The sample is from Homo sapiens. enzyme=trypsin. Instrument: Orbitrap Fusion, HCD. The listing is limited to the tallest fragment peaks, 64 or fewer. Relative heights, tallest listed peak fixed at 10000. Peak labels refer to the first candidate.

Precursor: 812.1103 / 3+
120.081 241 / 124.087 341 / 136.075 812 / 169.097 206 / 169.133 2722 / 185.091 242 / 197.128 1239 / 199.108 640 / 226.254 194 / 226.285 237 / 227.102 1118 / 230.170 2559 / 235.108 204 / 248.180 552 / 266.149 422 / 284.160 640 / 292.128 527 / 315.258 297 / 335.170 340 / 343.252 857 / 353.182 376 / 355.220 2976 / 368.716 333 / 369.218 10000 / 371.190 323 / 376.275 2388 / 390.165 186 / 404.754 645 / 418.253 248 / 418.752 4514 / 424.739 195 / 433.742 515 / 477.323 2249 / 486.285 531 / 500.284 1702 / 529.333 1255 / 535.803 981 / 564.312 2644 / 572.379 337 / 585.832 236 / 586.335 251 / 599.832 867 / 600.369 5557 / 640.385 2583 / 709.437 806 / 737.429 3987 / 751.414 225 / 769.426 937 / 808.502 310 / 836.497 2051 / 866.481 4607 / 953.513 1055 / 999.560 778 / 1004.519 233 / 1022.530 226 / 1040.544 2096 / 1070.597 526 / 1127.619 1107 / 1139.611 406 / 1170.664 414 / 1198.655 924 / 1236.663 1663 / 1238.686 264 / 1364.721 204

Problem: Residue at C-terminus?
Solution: Residue: lysine (K).

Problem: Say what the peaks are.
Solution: [(376.28, "y1+"), (477.32, "y2+"), (640.39, "y3+"), (769.43, "y4+"), (866.48, "y5+"), (433.74, "y5++"), (953.51, "y6+"), (1040.54, "y7+"), (1139.61, "y8+"), (1236.66, "y9+"), (1364.72, "y11+"), (343.25, "b1+"), (529.33, "b2+"), (600.37, "b3+"), (737.43, "b4+"), (369.22, "b4++"), (836.50, "b5+"), (418.75, "b5++"), (999.56, "b6+"), (500.28, "b6++"), (1070.60, "b7+"), (535.80, "b7++"), (1127.62, "b8+"), (564.31, "b8++"), (1198.66, "b9+"), (599.83, "b9++"), (751.41, "y4-H2O+"), (424.74, "y5-H2O++"), (1022.53, "y7-H2O+"), (315.26, "a1+"), (572.38, "a3+"), (709.44, "a4+"), (808.50, "a5+"), (1170.66, "a9+"), (169.10, "int AP"), (169.13, "int PV-CO"), (185.09, "int SP"), (197.13, "int PV"), (199.11, "int PE-CO"), (227.10, "int PE"), (235.11, "int YA"), (266.15, "int PVS-H2O"), (284.16, "int PVS"), (292.13, "int YAG"), (371.19, "int PVSS"), (390.17, "int PEY"), (136.08, "Y immonium"), (230.17, "cleaved tag")]

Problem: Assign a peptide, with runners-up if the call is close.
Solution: {"(+229.16)-LWAHVYAGAPVSSPEYTK(+229.16)": "confident"}

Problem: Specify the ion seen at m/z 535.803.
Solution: For m/z 535.803, the assignment is b7++: the first 7 residues (LWAHVYA), charge 2+.

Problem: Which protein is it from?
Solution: Ubiquitin-conjugating enzyme E2 K (UBE2K, P61086), residues 147 to 164.

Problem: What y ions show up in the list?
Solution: y1, y2, y3, y4, y5, y6, y7, y8, y9 and y11.